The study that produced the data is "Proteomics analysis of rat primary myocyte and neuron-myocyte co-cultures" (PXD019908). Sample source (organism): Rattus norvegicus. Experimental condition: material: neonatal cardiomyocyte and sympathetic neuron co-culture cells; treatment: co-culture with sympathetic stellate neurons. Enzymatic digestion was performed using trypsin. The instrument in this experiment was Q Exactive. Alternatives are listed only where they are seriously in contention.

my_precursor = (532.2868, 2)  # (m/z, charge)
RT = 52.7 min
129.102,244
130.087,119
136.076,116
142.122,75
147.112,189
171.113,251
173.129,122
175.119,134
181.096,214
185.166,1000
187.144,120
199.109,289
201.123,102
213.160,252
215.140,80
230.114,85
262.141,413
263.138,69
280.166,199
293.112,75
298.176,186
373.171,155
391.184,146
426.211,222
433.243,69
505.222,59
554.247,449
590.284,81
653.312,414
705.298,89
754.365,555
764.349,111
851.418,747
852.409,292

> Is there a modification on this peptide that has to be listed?
No.

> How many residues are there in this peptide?
It has 9 residues.

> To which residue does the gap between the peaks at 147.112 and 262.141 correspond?
The difference is 115.029, which corresponds to aspartate (D), residue mass 115.027.

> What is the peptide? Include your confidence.
IVPTVYEDK - 99%

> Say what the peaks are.
129.102 y1-H2O+, 130.087 y1-NH3+, 136.076 imm. Y, 147.112 y1+, 171.113 internal PT-CO, 173.129 internal TV-CO, 181.096 internal PT-H2O, 185.166 a2+, 199.109 internal PT, 201.123 internal TV, 213.160 b2+, 262.141 y2+, 263.138 internal VY, 280.166 internal VPT-H2O, 293.112 internal YE, 298.176 internal VPT, 373.171 y3-H2O+, 391.184 y3+, 426.211 y7++, 554.247 y4+, 590.284 internal PTVYE, 653.312 y5+, 754.365 y6+, 851.418 y7+

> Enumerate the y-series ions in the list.
y1, y2, y3, y4, y5, y6 and y7.

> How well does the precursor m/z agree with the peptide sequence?
Taking 532.2871 as the calculated m/z, the error equals -0.6 ppm.

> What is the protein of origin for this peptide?
Endoplasmic reticulum-Golgi intermediate compartment protein (Ergic1, A0ABK0LBR7), residues 214 to 222 (shared; other genes: 1).

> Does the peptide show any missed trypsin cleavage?
No, none.